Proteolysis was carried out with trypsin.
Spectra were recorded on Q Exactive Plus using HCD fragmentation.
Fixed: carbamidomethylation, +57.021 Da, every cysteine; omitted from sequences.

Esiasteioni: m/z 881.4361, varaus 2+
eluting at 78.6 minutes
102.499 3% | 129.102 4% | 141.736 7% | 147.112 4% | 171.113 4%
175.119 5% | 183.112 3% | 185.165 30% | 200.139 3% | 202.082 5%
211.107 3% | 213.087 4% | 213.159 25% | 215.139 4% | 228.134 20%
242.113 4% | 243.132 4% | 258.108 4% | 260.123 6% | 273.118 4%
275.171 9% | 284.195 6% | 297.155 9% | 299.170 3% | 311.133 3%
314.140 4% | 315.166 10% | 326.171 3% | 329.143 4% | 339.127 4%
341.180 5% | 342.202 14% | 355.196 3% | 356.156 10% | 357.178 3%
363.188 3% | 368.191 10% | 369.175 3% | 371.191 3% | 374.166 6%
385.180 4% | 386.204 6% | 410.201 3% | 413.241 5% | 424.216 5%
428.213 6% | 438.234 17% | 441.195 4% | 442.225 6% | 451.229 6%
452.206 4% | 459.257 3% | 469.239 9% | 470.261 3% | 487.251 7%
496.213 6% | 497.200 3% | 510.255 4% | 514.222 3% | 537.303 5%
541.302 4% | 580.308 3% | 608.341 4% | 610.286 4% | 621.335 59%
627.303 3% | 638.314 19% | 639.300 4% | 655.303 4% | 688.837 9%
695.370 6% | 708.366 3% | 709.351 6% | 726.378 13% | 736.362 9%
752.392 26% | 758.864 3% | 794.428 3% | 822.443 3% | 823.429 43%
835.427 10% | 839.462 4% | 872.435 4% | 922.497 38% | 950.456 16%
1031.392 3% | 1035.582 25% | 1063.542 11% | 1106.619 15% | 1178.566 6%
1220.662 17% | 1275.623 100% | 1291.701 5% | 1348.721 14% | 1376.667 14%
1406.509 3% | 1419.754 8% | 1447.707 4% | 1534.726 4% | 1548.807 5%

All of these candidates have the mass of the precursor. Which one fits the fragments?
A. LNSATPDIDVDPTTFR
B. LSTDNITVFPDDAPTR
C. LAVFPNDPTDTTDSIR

(A)

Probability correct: 99%
Fragment assignments:
y1: 175.119
y5: 621.335
y6: 736.362
y7: 835.427
y8: 950.456
y9: 1063.542
y10: 1178.566
y11: 1275.623
y11++: 638.314
y12: 1376.667
y12++: 688.837
y13: 1447.707
y14: 1534.726
b2: 228.134
b3: 315.166
b4: 386.204
b5: 487.251
y14-H2O++: 758.864
b2-NH3: 211.107
b3-H2O: 297.155
b4-H2O: 368.191
b4-NH3: 369.175
b5-H2O: 469.239
a2: 200.139
a5: 459.257
p-H2O++: 872.435
int. SAT-H2O: 242.113
int. SAT: 260.123
int. NSA: 273.118
int. PDI: 326.171
int. SATP: 357.178
int. NSAT: 374.166
int. PDID: 441.195
Likely co-fragmented peptide: VIEAGANALVAGSAVYGAK (2+, m/z 880.98): y1 147.112, b2 213.159, y3 275.171, b3 342.202, b4 413.241, y4 438.234, b5 470.261, y5 537.303, b6 541.302, y6 608.341, y7 695.370, b8 726.378, y8 752.392, y9 823.429, b9 839.462, y10 922.497, y11 1035.582, y12 1106.619, y13 1220.662, y14 1291.701, y15 1348.721, y16 1419.754, y17 1548.807